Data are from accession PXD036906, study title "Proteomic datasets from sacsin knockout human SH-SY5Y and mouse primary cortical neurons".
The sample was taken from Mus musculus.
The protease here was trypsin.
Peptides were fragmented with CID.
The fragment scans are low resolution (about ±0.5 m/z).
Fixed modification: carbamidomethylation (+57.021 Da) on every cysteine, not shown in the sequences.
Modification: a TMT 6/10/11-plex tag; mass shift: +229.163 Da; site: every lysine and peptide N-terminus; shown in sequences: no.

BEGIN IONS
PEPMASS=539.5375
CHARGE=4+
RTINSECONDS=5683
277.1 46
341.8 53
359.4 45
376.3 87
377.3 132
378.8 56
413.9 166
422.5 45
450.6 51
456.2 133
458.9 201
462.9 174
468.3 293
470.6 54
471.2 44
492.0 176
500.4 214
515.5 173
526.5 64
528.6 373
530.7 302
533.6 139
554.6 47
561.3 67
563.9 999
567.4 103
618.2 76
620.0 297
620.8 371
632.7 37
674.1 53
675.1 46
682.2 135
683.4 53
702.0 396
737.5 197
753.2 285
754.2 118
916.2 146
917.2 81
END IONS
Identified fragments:
y7^2+	470.6
y8^2+	528.6
y9^2+	563.9
y9^3+	376.3
y10^2+	620.0
y10^3+	413.9
y11^2+	702.0
y11^3+	468.3
y12^2+	737.5
y12^3+	492.0
y14^3+	567.4
b2	456.2
b4	682.2
b5	753.2
b6	916.2
y9-H2O^2+	554.6
b5 isotope	754.2
Leading candidate: IIPEAYIADGHWHTFR [99%]
Mods: only the fixed ones
Chemical formula: C99[13C]4H148N25[15N]O25
Precursor mass error: -0.2 ppm
Matched intensity: 61%
Backbone bonds with an ion: 7 of 15
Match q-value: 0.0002
Taxon: Mus musculus
Measured neutral mass: 2154.121 Da
Order not shown by the fragments: I1-I2, P3-E4, G10-R16